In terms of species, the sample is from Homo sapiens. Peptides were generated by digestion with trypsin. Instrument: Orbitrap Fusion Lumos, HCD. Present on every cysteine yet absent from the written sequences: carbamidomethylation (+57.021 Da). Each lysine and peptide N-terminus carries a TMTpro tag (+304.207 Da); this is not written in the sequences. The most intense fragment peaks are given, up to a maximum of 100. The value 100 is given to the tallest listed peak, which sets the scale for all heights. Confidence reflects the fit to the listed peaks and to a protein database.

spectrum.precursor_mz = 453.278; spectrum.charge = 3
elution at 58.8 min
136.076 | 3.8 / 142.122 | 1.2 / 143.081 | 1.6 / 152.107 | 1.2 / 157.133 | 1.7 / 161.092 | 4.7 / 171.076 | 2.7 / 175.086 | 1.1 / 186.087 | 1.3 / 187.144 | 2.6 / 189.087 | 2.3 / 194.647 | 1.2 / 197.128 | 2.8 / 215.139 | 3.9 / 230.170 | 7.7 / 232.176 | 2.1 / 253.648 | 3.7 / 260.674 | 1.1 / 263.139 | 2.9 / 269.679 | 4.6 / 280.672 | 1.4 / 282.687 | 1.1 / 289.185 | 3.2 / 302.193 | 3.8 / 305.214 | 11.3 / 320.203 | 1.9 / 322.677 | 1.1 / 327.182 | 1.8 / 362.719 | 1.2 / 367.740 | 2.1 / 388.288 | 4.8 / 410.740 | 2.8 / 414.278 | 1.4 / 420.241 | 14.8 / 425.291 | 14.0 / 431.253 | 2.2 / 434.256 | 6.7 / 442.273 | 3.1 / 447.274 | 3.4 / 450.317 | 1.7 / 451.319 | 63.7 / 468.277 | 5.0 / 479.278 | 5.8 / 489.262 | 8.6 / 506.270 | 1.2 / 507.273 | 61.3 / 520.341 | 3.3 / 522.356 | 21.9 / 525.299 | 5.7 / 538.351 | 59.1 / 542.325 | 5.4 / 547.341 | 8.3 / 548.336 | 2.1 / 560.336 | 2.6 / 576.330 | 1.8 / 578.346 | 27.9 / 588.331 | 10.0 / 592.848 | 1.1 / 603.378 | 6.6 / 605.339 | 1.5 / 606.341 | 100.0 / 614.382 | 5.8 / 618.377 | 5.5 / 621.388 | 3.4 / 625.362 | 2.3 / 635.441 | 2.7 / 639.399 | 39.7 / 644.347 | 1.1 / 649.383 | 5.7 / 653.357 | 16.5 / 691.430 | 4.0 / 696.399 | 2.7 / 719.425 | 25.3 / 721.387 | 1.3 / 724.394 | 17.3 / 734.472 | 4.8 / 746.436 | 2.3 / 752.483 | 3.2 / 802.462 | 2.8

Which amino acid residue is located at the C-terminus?
Lysine (K).

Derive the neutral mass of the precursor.
The calculation (m/z − 1.00728) × 3 returns 1356.812 Da.

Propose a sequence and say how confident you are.
DSVLTSK
ID confidence: high

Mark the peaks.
{"b_3": 606.341, "y_1": 451.319, "b_2": 507.273, "y_2": 538.351, "y_3": 639.399, "a_3": 578.346, "b_4": 719.425, "b_1": 420.241, "cleaved tag": 305.214, "b_3-H2O": 588.331, "b_2-H2O": 489.262, "a_2": 479.278, "y_4-H2O": 734.472, "int(TS-CO)": 161.092, "y_2++": 269.679, "a_4": 691.430, "int(LT)": 215.139, "p-H2O+++": 447.274, "y_3-H2O": 621.388, "y_2-H2O": 520.341, "y_4": 752.483, "int(LT-H2O)": 197.128, "b_5-H2O": 802.462, "int(TS-H2O)": 171.076, "int(LT-CO)": 187.144, "int(TS)": 189.087, "y_4-H2O++": 367.740, "y_3++": 320.203, "y_2-H2O++": 260.674}